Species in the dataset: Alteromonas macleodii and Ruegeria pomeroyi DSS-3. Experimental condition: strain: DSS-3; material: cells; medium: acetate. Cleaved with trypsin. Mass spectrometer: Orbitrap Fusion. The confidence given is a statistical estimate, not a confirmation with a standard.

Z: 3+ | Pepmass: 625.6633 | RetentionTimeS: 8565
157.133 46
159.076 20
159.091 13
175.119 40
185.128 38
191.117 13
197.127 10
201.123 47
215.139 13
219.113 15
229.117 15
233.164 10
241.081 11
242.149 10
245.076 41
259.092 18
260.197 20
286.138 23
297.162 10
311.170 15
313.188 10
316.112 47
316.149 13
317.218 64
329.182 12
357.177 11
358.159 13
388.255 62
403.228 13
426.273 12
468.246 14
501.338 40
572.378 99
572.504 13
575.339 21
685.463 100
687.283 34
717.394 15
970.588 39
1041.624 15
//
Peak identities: 260.20 = y2, 317.22 = y3, 388.26 = y4, 501.34 = y5, 572.38 = y6, 685.46 = y7, 970.59 = y10, 1041.62 = y11, 259.09 = b2, 687.28 = b6, 241.08 = b2-H2O, 157.13 = internal IA-CO, 185.13 = internal IA, 191.12 = internal AF-CO, 201.12 = internal ID-CO, 219.11 = internal AF, 229.12 = internal ID, 242.15 = internal LAG, 245.08 = internal DE, 286.14 = internal GDI, 313.19 = internal ALAG, 316.11 = internal DEA, 357.18 = internal AGDI, 358.16 = internal EID
Putative peptide: EEIDEAFAGDIIALAGLK
Estimated probability: 0.99
Modifications: none; Elemental formula: C84H135N19O29; Precursor mass error: +0.4 ppm; Share of listed intensity explained: 77%; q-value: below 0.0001; Source protein: Elongation factor G (fusA, Q5LMR4); Species: Ruegeria pomeroyi; Precursor neutral mass: 1873.968 Da; Residues whose order the peaks leave open: I3-A6, G9-I11, L17-K18